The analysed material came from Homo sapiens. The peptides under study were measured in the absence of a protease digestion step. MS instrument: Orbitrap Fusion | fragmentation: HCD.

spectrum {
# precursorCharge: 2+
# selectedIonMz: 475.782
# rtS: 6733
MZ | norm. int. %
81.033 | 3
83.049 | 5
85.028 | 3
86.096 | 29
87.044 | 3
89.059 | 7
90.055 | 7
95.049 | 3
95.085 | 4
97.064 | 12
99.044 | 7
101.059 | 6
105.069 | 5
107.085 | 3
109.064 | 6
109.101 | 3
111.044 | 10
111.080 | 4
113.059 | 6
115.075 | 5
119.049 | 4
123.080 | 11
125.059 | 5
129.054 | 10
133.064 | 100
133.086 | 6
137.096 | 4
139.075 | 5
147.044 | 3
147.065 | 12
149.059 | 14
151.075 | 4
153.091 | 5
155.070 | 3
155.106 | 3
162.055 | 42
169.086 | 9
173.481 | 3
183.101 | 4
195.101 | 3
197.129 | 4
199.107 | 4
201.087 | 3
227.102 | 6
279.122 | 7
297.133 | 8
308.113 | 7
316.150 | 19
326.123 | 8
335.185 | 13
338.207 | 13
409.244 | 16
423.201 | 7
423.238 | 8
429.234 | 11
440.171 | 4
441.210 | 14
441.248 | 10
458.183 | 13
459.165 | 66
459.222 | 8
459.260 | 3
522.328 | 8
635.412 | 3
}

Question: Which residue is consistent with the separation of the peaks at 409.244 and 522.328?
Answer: A residue mass of 113.084, that of leucine or isoleucine (L/I), matches the observed gap of 113.084.

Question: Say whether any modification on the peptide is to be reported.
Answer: Yes, it carries cyclisation to pyroglutamate on the N-terminus.

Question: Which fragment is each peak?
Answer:
- 86.096: imm. L/I
- 316.150: y3
- 409.244: b4
- 338.207: b3
- 429.234: y4
- 522.328: b5
- 90.055: y1
- 197.129: a2
- 635.412: b6
- 201.087: y2-H2O

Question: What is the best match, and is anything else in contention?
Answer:
- [Gln->pyro-Glu]-QLLAILPEA (99%)